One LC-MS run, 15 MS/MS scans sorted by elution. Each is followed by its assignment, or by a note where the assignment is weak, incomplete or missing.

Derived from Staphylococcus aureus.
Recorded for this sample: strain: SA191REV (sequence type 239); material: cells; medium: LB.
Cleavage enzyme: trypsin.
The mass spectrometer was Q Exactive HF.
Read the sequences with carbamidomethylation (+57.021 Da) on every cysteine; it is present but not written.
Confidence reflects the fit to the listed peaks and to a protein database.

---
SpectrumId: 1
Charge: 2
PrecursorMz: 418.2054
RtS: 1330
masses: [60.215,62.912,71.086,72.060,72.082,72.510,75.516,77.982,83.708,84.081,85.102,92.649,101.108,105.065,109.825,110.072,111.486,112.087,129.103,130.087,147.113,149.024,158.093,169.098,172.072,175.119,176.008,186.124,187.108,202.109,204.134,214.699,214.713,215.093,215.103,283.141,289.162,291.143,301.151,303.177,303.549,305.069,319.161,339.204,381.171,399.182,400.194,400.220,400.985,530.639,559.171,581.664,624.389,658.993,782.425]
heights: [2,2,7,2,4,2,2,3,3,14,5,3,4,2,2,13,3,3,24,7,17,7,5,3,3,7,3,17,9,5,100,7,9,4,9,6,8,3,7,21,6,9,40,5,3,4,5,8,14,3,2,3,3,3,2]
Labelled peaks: no ion series assigned
Proposed peptides: unassigned

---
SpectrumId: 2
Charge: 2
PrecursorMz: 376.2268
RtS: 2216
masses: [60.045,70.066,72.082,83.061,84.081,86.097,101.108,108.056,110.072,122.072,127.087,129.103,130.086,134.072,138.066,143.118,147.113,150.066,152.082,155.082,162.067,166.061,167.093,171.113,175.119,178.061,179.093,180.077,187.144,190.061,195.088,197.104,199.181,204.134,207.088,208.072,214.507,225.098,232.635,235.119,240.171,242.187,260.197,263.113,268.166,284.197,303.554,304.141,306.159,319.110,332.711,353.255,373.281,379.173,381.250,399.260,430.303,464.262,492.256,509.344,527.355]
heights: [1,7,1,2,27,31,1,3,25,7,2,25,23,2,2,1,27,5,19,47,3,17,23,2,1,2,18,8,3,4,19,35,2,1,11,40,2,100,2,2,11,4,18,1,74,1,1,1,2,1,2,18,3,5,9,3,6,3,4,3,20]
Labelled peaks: 60.045 a1, 70.066 P immonium, 84.081 K-NH3 immonium, 86.097 L/I immonium, 101.108 K immonium, 110.072 H immonium, 127.087 internal PG-CO, 129.103 y1-H2O, 130.086 y1-NH3, 143.118 internal GL-CO, 147.113 y1, 155.082 internal PG, 171.113 internal GL, 197.104 a2, 207.088 b2-H2O, 225.098 b2, 235.119 internal HP, 242.187 y2-H2O, 260.197 y2, 268.166 internal PGL, 284.197 internal GLL, 304.141 b3-H2O, 332.711 y6++, 373.281 y3, 379.173 b4, 381.250 internal PGLL, 430.303 y4, 464.262 a5, 492.256 b5, 527.355 y5
Proposed peptides:
  SHPGLLK | highly likely, 95%

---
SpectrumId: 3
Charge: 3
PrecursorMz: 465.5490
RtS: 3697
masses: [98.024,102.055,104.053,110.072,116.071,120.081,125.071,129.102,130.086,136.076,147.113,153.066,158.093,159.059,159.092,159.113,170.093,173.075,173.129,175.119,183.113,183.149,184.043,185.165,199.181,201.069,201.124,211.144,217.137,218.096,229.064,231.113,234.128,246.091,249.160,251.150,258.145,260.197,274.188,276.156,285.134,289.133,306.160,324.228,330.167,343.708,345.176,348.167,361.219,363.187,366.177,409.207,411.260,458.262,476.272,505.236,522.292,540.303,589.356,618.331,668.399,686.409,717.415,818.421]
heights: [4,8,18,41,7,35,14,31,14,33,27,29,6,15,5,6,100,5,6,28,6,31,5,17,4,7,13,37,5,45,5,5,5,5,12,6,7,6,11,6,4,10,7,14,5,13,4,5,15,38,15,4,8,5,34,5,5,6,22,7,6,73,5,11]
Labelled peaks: 102.055 E immonium, 110.072 H immonium, 120.081 F immonium, 136.076 Y immonium, 158.093 y1-NH3, 175.119 y1, 201.124 a2, 274.188 y2, 348.167 b3-H2O, 361.219 y3, 366.177 b3
Proposed peptides:
  DLHFYDNESVR | about even, 55%

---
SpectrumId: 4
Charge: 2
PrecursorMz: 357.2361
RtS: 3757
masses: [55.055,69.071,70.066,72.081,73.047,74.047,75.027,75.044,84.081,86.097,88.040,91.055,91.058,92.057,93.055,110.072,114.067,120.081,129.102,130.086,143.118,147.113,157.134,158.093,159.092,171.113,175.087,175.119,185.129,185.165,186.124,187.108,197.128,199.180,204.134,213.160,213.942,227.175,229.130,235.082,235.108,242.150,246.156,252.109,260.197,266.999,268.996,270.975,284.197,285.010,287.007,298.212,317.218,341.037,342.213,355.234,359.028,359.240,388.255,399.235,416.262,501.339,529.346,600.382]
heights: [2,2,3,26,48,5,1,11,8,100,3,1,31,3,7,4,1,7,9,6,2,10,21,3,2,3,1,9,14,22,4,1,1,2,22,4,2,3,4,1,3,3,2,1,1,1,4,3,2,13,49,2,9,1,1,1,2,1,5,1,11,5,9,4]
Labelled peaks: 86.097 L/I immonium, 157.134 a2, 158.093 y1-NH3, 175.119 y1, 185.129 b2, 229.130 y2-NH3, 242.150 internal ALG, 246.156 y2, 284.197 internal LGL, 298.212 b3, 342.213 y3-NH3, 355.234 b4, 359.240 y3, 399.235 y4-NH3, 416.262 y4, 529.346 y5, 600.382 y6
Proposed peptides:
  LALGLAR | highly likely, 95%

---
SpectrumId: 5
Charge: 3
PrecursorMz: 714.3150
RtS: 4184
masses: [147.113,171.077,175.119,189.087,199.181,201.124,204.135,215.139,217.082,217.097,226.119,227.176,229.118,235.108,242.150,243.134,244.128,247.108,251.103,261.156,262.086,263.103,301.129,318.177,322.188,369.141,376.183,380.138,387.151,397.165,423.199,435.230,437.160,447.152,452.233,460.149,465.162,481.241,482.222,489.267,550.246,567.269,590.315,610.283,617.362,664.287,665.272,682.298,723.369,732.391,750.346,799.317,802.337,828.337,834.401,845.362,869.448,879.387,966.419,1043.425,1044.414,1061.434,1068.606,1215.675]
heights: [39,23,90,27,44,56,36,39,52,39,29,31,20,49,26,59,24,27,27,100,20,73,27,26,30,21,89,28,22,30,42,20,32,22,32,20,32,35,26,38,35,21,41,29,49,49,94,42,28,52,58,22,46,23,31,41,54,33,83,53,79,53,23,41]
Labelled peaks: no ion series assigned
Proposed peptides: no peptide assigned
Several fragments fit a peptide of similar m/z: FDSDIQLEYNGK [z=2] - 147.113 y1, 204.135 y2, 263.103 b2, 318.177 y3, 465.162 b4, 481.241 y4, 610.283 y5, 723.369 y6

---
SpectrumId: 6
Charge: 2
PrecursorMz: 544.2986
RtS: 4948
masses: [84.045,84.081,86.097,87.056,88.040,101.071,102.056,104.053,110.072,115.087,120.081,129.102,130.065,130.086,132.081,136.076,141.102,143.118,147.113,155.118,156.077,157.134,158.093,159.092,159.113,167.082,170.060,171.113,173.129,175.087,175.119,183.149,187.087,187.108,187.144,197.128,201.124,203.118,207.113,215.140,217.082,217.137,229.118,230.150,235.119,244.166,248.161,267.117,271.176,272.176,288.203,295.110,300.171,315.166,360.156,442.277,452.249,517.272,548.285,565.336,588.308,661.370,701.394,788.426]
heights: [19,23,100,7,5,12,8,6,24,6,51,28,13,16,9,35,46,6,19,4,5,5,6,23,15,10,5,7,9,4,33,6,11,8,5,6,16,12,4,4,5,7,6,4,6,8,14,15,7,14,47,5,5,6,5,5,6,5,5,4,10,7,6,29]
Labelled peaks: 86.097 L/I immonium, 87.056 N immonium, 88.040 D immonium, 158.093 y1-NH3, 159.092 W immonium, 175.119 y1, 271.176 y2-NH3, 272.176 a2, 288.203 y2, 300.171 b2, 517.272 y4, 588.308 y5, 701.394 y6, 788.426 y7
Proposed peptides:
  LWSIANDLR | highly likely, 90%

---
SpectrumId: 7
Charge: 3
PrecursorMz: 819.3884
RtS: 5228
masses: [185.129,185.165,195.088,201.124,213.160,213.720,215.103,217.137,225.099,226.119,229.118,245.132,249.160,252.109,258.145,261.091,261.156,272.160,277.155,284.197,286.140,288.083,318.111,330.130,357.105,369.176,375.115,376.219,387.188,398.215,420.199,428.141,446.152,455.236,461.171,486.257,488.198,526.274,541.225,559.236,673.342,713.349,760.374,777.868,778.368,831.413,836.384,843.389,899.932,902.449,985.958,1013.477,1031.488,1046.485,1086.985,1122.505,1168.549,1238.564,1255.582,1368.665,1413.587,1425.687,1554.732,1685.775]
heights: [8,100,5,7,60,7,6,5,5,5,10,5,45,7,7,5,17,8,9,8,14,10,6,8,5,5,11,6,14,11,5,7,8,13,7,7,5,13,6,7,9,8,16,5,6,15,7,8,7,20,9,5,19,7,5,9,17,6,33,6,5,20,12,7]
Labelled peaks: no ion series assigned
Proposed peptides: not identified

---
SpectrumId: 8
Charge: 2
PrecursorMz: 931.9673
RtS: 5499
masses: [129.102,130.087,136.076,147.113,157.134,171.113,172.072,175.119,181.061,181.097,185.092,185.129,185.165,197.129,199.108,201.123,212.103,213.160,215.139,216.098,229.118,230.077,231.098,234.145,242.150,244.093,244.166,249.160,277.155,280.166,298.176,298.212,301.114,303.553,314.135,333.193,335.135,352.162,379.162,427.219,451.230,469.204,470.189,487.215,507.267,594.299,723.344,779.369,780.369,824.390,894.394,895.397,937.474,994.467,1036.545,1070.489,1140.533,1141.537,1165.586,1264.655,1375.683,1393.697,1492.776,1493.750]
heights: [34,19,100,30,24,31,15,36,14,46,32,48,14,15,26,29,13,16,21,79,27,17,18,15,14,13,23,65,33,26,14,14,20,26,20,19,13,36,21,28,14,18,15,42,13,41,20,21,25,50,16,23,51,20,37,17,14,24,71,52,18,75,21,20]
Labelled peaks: no ion series assigned
Proposed peptides: unknown
Several fragments fit a peptide of similar m/z: GNPTVEVEVLTESGAFGR [z=2] - 172.072 b2, 175.119 y1, 507.267 y5, 594.299 y6, 723.344 y7, 824.390 y8, 937.474 y9, 1036.545 y10, 1165.586 y11, 1264.655 y12, 1393.697 y13

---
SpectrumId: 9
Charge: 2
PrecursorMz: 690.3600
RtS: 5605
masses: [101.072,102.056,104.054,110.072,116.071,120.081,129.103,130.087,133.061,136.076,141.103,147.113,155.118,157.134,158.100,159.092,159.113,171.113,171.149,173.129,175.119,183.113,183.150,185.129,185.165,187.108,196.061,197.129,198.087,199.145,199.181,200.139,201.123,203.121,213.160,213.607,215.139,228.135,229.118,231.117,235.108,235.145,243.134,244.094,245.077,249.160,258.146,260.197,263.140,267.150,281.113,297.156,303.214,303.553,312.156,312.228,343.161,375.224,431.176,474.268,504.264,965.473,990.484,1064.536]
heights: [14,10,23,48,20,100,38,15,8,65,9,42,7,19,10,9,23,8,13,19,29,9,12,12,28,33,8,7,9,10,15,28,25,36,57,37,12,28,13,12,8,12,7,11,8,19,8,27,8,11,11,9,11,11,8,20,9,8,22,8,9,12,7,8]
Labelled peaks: no ion series assigned
Proposed peptides: no peptide assigned

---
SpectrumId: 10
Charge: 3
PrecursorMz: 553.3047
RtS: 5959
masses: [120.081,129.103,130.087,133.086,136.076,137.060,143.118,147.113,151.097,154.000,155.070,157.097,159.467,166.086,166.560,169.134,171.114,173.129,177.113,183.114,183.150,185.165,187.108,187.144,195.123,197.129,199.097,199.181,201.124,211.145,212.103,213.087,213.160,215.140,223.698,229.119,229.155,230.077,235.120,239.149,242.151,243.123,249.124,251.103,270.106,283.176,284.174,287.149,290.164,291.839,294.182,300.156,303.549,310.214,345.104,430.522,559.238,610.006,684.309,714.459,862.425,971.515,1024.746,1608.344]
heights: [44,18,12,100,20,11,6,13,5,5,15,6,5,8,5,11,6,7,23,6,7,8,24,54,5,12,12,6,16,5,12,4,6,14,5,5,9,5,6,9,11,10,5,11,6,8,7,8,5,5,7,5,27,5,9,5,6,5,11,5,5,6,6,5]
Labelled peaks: no ion series assigned
Proposed peptides: unassigned

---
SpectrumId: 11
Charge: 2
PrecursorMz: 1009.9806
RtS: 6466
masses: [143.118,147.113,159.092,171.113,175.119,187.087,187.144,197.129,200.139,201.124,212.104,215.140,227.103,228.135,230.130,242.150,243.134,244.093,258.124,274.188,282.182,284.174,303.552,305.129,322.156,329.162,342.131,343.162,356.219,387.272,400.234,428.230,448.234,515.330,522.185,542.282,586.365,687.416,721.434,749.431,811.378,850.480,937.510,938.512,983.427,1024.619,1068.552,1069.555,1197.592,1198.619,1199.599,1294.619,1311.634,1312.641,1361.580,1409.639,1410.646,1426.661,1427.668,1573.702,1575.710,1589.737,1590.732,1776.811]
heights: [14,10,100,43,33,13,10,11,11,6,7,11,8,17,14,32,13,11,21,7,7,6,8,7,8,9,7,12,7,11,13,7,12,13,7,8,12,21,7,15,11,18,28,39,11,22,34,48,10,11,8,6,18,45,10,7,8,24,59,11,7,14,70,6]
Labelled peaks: no ion series assigned
Proposed peptides: no peptide assigned
Several fragments fit a peptide of similar m/z: VAAWYDNEMSYTAQLVR [z=2] - 171.113 b2, 175.119 y1, 242.150 b3, 274.188 y2, 387.272 y3, 428.230 b4, 515.330 y4, 586.365 y5, 687.416 y6, 850.480 y7, 937.510 y8, 1068.552 y9, 1197.592 y10, 1311.634 y11, 1426.661 y12, 1589.737 y13

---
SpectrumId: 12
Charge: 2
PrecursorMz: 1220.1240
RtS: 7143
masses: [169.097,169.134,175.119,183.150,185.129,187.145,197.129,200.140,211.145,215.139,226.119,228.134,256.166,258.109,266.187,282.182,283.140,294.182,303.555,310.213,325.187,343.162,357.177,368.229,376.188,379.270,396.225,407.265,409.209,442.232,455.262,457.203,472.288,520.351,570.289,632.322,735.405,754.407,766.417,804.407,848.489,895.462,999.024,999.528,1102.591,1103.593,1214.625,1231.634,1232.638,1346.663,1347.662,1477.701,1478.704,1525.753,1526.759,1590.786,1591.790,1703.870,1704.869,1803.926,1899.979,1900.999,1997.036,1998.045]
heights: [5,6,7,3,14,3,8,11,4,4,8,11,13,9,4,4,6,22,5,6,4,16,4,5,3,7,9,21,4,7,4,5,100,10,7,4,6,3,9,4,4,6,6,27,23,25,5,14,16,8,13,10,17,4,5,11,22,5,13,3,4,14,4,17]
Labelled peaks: no ion series assigned
Proposed peptides: no peptide assigned
Several fragments fit a peptide of similar m/z: ALAADPPVILMDEPFSALDPISR [z=2] - 175.119 y1, 185.129 b2, 256.166 b3, 442.232 b5, 472.288 y4, 735.405 b8, 848.489 b9, 1102.591 y10, 1231.634 y11, 1346.663 y12, 1477.701 y13, 1590.786 y14, 1703.870 y15, 1899.979 y17, 1997.036 y18

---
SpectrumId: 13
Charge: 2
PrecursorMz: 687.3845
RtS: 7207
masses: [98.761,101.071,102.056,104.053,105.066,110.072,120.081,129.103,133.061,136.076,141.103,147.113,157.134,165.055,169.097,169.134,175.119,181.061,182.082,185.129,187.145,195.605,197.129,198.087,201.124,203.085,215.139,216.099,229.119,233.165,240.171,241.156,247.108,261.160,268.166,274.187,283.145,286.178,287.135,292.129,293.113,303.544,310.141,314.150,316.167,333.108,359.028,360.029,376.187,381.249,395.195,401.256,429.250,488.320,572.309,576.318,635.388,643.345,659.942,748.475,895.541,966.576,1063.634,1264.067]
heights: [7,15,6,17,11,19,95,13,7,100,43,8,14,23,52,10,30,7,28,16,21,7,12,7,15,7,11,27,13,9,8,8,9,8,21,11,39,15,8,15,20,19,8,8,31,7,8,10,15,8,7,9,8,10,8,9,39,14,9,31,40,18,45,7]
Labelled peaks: 120.081 F immonium, 136.076 Y immonium, 175.119 y1, 283.145 a2, 316.167 internal PAF, 429.250 internal PAFI, 488.320 y4, 576.318 internal PAFIF, 635.388 y5, 748.475 y6, 895.541 y7, 966.576 y8, 1063.634 y9
Proposed peptides:
  FYPAFIFLVTR | almost certain, 99%

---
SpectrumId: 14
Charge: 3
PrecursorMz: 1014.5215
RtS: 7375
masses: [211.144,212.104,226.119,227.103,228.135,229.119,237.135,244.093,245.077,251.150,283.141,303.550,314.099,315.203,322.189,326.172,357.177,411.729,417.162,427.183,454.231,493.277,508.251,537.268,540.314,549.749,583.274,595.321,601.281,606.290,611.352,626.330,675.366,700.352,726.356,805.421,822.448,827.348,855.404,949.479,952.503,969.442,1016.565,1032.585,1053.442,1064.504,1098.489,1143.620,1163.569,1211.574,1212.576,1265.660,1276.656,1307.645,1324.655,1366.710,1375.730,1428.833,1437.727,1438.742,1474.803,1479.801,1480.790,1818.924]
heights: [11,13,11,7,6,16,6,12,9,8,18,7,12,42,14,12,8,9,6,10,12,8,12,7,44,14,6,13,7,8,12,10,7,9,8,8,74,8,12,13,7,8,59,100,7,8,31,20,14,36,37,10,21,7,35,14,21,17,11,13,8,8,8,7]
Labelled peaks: no ion series assigned
Proposed peptides: no reliable match
Several fragments fit a peptide of similar m/z: VHETDTGSPEVQIAVLTAEINAVNEHLR [z=3] - 237.135 b2, 827.348 b8, 1053.442 b10, 1265.660 y11, 1366.710 y12, 1479.801 y13

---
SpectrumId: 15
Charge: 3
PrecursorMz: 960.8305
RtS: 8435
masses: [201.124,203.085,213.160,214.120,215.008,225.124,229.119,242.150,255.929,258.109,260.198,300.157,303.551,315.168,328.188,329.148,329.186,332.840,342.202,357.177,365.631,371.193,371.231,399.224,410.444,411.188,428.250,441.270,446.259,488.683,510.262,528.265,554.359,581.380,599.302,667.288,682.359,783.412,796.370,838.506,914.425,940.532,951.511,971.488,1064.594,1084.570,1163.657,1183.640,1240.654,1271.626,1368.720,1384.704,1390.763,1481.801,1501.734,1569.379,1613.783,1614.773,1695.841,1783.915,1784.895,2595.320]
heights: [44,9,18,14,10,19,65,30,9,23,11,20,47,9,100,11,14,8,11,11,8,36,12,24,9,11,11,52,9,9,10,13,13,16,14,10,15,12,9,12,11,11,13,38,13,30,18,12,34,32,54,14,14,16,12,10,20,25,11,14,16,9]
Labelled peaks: no ion series assigned
Proposed peptides: unknown
Several fragments fit a peptide of similar m/z: DIVLIGAGVLSTTFGSMLK [z=2] - 229.119 b2, 260.198 y2, 328.188 b3, 441.270 b4, 554.359 b5, 682.359 y6, 783.412 y7, 838.506 b9, 971.488 y9, 1084.570 y10, 1183.640 y11, 1240.654 y12, 1368.720 y14, 1481.801 y15